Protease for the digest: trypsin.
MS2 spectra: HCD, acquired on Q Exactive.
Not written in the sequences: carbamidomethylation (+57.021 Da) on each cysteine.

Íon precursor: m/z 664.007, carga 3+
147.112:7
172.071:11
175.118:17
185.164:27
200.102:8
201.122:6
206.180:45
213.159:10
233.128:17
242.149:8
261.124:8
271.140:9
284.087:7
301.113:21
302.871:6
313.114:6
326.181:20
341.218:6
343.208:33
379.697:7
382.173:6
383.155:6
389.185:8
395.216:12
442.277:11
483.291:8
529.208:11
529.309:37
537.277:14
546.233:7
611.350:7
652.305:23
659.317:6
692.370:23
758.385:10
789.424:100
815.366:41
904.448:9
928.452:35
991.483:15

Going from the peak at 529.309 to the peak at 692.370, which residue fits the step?
Spacing 163.061 -> tyrosine (Y), residue mass 163.063.

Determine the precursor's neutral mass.
Mass (neutral) 1988.999 Da, computed as (m/z − 1.00728) × 3.

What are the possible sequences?
LVQAAQM[Oxidation]LQSDPYSVPAR (prob. 99%)

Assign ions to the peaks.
{"175.118": "y1", "185.164": "a2", "200.102": "internal-QA", "213.159": "b2", "242.149": "internal-LQ", "261.124": "internal-M[Oxidation]L", "271.140": "internal-QAA", "326.181": "y3-NH3", "341.218": "b3", "343.208": "y3", "389.185": "internal-QM[Oxidation]L", "395.216": "y7++", "442.277": "y4", "483.291": "b5", "529.309": "y5", "611.350": "b6", "692.370": "y6", "758.385": "b7", "789.424": "y7", "904.448": "y8", "991.483": "y9"}

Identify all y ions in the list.
y1, y3, y4, y5, y6, y7, y8 and y9.